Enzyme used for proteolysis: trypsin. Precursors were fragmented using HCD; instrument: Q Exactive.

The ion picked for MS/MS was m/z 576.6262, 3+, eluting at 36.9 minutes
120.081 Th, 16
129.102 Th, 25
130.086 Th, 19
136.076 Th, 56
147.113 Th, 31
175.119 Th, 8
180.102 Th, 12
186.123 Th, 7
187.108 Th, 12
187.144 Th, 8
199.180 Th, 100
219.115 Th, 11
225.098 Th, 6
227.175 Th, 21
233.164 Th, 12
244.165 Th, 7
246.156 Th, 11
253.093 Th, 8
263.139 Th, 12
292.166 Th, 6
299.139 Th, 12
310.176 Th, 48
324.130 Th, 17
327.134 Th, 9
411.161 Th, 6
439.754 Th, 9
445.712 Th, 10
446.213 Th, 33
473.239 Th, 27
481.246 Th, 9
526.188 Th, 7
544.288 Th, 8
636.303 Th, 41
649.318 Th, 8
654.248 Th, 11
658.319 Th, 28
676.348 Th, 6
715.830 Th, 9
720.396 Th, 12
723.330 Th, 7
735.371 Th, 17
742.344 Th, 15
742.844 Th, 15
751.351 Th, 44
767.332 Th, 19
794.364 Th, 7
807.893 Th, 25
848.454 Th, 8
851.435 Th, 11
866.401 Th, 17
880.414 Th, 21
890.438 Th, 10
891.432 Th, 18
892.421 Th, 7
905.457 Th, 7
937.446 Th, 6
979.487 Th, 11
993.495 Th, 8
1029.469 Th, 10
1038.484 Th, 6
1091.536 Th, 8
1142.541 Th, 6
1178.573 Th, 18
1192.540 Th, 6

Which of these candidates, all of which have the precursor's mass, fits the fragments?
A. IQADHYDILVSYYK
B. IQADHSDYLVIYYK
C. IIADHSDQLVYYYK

C. Matching the b and y ions to the spectrum gives 4 for A, 6 for B and 15 for C.

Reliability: very high
Explained peaks: 129.102 is y1-H2O, 130.086 is y1-NH3, 136.076 is immonium Y, 147.113 is y1, 199.180 is a2, 225.098 is internal HS, 227.175 is b2, 253.093 is internal DH, 263.139 is internal VY, 292.166 is y2-H2O, 299.139 is internal YY-CO, 310.176 is y2, 324.130 is internal ADH, 327.134 is internal YY, 411.161 is internal ADHS, 473.239 is y3, 636.303 is y4, 649.318 is y10-H2O^2+, 658.319 is y10^2+, 715.830 is y11^2+, 735.371 is y5, 742.344 is y12-H2O^2+, 742.844 is y12-NH3^2+, 751.351 is y12^2+, 807.893 is y13^2+, 848.454 is y6, 880.414 is b8, 993.495 is b9, 1091.536 is y8, 1178.573 is y9